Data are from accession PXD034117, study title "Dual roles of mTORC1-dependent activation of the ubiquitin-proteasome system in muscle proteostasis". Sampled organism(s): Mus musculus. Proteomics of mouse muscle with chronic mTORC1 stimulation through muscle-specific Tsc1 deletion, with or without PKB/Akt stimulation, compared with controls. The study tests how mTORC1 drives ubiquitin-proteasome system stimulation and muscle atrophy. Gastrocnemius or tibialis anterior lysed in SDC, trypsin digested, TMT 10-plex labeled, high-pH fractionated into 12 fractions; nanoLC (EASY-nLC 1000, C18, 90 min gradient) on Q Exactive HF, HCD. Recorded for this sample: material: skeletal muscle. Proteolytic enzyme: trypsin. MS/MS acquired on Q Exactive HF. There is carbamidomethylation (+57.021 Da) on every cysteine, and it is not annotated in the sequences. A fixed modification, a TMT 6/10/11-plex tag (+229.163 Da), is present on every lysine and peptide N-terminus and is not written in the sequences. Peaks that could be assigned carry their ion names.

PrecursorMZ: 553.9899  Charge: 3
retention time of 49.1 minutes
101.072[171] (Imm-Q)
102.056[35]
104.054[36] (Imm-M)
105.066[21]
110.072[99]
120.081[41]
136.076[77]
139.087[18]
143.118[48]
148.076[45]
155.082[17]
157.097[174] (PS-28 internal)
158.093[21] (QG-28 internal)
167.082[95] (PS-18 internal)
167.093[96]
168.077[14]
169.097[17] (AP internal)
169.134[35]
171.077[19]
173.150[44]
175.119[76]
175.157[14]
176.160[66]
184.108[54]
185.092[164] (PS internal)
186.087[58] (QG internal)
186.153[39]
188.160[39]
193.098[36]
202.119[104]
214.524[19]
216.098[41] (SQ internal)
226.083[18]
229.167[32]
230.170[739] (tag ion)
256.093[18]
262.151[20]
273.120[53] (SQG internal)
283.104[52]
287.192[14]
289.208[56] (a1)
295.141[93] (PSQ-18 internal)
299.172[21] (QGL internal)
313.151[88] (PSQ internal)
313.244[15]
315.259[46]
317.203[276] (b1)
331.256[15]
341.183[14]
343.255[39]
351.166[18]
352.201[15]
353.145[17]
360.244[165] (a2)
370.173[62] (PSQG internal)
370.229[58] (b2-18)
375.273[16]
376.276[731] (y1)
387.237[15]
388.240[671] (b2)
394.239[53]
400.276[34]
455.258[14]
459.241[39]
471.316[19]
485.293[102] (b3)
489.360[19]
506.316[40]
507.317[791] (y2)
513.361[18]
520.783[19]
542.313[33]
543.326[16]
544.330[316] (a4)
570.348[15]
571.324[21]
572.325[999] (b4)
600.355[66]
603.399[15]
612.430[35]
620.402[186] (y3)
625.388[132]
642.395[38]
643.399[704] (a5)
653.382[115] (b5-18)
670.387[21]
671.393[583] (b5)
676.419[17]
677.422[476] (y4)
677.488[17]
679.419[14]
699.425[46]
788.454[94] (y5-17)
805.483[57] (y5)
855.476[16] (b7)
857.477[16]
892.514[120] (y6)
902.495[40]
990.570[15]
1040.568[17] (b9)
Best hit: SAPSVPSQGLMK
Match confidence: 0.99
Alternatives: nothing close
Modifications: only the fixed ones; Share of listed intensity explained: 79%; Bonds covered: 11 of 11; Organism: Mus musculus; Stretches of unproven order: none